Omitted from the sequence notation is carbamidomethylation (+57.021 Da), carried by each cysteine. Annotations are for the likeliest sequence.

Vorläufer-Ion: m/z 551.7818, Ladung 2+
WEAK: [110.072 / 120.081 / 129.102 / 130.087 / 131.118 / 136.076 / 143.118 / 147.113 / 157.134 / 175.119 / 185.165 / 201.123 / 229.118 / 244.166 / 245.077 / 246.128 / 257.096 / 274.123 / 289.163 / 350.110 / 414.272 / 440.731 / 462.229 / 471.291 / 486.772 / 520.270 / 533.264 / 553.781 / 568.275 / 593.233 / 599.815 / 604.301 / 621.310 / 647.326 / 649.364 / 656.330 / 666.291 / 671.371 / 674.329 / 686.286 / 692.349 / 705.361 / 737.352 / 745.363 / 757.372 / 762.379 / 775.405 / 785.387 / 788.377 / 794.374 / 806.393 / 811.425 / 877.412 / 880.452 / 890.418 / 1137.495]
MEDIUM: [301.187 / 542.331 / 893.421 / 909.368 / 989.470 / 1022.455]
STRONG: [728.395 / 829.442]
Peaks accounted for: y1-H2O at 129.102, y1-NH3 at 130.087, y1 at 147.113, y2 at 244.166, a2 at 246.128, b2 at 274.123, y3 at 301.187, y4 at 414.272, y5 at 471.291, y6 at 542.331, y7 at 671.371, y8 at 728.395, y9-H2O at 811.425, y9 at 829.442, y10 at 989.470
Putative IDs:
* LCTGEAGIGPK (confidence 0.99)
Mods: only the fixed ones | Calculated monoisotopic mass: 1101.5488 Da | Precursor error: +0.2 ppm | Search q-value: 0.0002 | Protein match: Peptidyl-prolyl cis-trans isomerase (PPAR00522_LOCUS15291, A0A7S0V5V1) | Neutral mass: 1101.549 Da | Order taken from the database: none

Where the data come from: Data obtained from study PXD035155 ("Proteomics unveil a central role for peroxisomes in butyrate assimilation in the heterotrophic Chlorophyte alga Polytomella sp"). The sample was sourced from Polytomella sp. SAG 198.80. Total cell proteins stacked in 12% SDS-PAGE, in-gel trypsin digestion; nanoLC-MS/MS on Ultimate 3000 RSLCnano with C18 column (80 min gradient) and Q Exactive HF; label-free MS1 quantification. Digestion enzyme: trypsin. These spectra were measured on Q Exactive HF.